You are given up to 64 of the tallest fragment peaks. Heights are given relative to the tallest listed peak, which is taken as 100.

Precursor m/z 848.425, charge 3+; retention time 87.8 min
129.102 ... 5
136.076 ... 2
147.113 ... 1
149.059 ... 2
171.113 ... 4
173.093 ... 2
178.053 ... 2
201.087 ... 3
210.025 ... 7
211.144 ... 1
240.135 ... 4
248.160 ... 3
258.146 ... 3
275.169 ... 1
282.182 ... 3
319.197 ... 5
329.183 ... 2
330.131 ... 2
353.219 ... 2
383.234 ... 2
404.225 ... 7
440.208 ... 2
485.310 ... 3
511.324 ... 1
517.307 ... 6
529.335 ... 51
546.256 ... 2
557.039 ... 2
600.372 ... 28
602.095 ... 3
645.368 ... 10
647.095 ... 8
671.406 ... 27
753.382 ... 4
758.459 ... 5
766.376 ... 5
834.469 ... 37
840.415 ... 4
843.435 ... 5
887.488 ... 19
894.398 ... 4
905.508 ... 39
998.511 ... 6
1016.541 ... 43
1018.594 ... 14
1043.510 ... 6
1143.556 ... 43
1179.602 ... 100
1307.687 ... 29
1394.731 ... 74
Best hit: SKDEAEALYQTKYQ(+0.98)ELQITAGR [highly likely]
Mods: deamidation on Q14; Molecular formula: C110H175N29O40; Monoisotopic mass: 2542.2551 Da; Matched intensity: 36%; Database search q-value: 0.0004
Annotated peaks: 1179.60 (y10) | 1016.54 (y9) | 1307.69 (y11) | 887.49 (y8) | 645.37 (y6) | 404.23 (y4) | 998.51 (y9-H2O) | 517.31 (y5) | 758.46 (y7) | 136.08 (immonium Y) | 330.13 (int. EAE)

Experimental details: Organism(s): Chlamydomonas reinhardtii. Lipid droplets were isolated from nitrogen-starved Chlamydomonas reinhardtii wild type and two abhd1 insertional knockout mutants. Label-free proteomics compares the LD protein composition between the mutants and wild type, with three replicates each. Recorded for this sample: material: isolated lipid droplets; treatment: nitrogen starvation; genotype: abhd1-1 knockout. The proteins underwent trypsin digestion. Source instrument: Q Exactive HF.